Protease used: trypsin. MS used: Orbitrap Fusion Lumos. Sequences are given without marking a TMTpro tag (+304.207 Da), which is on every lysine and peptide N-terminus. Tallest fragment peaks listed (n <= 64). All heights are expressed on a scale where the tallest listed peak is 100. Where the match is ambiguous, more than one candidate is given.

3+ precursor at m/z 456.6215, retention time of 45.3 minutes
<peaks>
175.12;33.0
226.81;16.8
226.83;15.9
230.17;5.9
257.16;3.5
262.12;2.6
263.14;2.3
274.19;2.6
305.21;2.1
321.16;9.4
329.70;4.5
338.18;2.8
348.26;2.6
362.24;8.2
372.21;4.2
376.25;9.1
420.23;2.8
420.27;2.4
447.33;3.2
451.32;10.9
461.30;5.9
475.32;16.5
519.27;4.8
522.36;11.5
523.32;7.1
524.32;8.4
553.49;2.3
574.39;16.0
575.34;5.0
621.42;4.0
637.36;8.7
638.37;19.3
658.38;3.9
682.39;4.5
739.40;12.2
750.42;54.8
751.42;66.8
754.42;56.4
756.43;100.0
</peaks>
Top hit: GVNTAVAK
Posterior probability: 90%
Mods: only the fixed ones | Calculated monoisotopic mass: 1366.8429 Da | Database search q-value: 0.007
Fragment annotation: 305.21: tag ion, 362.24: b1, 451.32: y1, 461.30: b2, 522.36: y2, 575.34: b3, 621.42: y3, 658.38: b4-H2O